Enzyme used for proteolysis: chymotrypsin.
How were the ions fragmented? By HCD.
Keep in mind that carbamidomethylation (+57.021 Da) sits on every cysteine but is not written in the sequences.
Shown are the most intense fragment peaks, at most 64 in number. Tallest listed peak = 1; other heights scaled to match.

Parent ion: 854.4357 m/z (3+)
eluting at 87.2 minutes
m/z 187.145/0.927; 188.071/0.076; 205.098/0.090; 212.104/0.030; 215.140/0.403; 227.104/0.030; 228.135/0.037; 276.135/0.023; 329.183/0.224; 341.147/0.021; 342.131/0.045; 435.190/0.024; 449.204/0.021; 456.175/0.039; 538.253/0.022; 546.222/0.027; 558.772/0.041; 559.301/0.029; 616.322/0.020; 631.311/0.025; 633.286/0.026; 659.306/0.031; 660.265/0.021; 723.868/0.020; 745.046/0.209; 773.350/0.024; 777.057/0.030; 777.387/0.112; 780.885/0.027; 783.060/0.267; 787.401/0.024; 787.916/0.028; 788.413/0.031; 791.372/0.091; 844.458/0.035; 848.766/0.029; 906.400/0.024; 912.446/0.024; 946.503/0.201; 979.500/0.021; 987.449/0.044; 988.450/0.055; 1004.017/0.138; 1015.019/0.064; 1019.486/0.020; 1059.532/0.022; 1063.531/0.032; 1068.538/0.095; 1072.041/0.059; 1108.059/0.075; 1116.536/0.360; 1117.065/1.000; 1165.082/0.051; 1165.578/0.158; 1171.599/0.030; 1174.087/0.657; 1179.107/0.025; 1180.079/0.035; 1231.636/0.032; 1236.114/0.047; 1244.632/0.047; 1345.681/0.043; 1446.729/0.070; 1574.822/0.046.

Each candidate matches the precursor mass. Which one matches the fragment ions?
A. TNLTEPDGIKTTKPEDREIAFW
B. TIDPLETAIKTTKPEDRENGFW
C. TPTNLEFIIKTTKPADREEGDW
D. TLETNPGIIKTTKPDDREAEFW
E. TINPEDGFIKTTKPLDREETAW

Answer: E, TINPEDGFIKTTKPLDREETAW.

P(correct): 0.99
Fragment ions:
187.145	a2
205.098	y1
212.104	internal-NP
215.140	b2
227.104	internal-PE
228.135	internal-IN
276.135	y2
329.183	b3
341.147	internal-NPE
342.131	internal-PED
456.175	internal-NPED
538.253	b5-17
546.222	internal-PEDGF
558.772	y9(2+)
659.306	internal-PEDGFI
723.868	y12(2+)
745.046	y19(3+)
783.060	y20(3+)
787.916	y13(2+)
788.413	y13(2+)+i
791.372	y6
844.458	y14(2+)
848.766	prec-17(3+)
906.400	y7
946.503	y16(2+)
1004.017	y17(2+)
1019.486	y8
1059.532	y18-18(2+)
1068.538	y18(2+)
1108.059	y19-18(2+)
1116.536	y9
1117.065	y19(2+)
1165.082	y20-18(2+)
1165.578	y20-17(2+)
1174.087	y20(2+)
1179.107	b21(2+)
1244.632	y10
1345.681	y11
1446.729	y12
1574.822	y13